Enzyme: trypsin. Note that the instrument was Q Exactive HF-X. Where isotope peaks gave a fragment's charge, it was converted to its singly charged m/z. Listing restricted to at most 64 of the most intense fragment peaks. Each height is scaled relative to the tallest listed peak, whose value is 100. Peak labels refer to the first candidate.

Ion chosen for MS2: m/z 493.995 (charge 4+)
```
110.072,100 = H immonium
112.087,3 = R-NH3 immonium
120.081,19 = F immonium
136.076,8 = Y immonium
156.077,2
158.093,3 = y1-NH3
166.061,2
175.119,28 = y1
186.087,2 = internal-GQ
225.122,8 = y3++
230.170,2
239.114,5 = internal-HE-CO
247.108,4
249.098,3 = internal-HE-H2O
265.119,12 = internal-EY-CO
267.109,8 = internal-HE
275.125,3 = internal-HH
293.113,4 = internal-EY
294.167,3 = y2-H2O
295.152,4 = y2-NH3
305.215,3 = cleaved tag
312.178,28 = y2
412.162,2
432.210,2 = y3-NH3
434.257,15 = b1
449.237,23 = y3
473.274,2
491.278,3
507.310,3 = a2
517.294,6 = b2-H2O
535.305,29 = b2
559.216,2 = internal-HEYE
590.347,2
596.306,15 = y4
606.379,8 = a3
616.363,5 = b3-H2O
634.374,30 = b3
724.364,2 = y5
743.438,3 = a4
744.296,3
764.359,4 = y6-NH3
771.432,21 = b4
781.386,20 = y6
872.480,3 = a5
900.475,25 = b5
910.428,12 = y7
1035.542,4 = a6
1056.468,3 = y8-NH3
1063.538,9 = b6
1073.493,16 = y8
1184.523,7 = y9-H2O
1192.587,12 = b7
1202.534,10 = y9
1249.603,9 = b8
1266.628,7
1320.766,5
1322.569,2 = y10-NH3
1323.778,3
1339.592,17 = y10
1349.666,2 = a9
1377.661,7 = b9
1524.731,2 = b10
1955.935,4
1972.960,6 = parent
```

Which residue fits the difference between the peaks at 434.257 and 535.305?
gap=101.048; residue=threonine (T); residue mass=101.048

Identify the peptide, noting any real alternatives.
- [+304.2071]-ETVHEYEGQFHHR, very high

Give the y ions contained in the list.
y1, y2, y3, y4, y5, y6, y7, y8, y9 and y10.

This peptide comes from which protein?
Rab GTPase-binding effector protein 1 (RABEP1, A0A9F2QTP4), residues 125 to 137.